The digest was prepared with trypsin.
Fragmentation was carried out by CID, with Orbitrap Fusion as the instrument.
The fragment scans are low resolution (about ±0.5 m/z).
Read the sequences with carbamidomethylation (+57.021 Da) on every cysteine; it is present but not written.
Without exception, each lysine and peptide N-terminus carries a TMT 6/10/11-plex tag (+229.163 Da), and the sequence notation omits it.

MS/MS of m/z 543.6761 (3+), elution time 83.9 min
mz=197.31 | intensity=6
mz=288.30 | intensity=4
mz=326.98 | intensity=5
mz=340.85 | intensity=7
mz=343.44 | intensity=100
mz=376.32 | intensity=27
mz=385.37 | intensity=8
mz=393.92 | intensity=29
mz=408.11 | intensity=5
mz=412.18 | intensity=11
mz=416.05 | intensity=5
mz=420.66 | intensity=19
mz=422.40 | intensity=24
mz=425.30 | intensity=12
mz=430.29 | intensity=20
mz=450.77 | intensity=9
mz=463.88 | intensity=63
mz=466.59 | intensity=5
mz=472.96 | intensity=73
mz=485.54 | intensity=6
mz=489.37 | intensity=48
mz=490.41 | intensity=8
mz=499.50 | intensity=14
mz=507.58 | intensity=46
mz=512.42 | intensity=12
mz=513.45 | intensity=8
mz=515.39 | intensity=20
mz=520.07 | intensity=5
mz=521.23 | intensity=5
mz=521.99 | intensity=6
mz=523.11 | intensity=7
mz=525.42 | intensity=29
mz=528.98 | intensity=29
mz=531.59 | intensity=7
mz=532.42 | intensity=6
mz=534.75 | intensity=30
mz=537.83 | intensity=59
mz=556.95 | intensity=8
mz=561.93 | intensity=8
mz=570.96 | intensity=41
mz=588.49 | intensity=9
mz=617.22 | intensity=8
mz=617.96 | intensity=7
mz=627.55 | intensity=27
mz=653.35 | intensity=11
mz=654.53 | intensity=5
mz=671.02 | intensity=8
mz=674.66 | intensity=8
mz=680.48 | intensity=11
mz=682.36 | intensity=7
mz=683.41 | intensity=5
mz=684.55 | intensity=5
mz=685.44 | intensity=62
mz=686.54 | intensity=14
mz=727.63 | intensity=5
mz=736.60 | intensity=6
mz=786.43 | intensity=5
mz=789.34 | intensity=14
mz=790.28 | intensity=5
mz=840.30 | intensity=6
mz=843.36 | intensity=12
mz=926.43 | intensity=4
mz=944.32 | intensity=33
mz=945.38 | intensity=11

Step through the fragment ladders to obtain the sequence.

The precursor at m/z 543.6761, charge 3+, has a neutral mass of 1628.006 Da.

y-ion series, C-terminus onward, starting at 19.018 (water plus a proton):
y1 376.32: +357.30 = K(+229.16)
y2 489.37: +113.05 = L/I
y3 588.49: +99.12 = V
y4 685.44: +96.95 = P
y5 786.43: +100.99 = T
Between the last y ion and the whole peptide (MH+): 842.58 = a gap that this step does not resolve

b ions in order from the N-terminus, measured from a proton (1.007):
b? 680.48: +679.47 = a gap that this step does not resolve
b? 843.36: +162.88 = Y
b? 944.32: +100.96 = T

These steps get as far as (679.47 Da)YTPVLK, leaving the gaps open. Mass does not tell L from I, so L stands for either.

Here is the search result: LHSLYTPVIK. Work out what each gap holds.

- (tmt)-LHSL: calculated 679.422, observed 679.47
The whole peptide comes to 1628.007 Da, against 1628.006 measured.

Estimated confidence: 0.99
Marked peaks:
- b1 or y4++, 343.44
- b6++, 472.96
- b6-H2O++, 463.88
- y4, 685.44
- prec-H2O+++, 537.83
- y2, 489.37
- b8++, 570.96
- b6, 944.32
- y5++, 393.92
- b9++, 627.55
- y1, 376.32
- b5++, 422.40
- y4 M+1, 686.54
- b7-H2O++, 512.42
- b5, 843.36
- b4, 680.48
- b6 M+1, 945.38
- y3, 588.49
- y2 M+1, 490.41
- b4++, 340.85
- y5, 786.43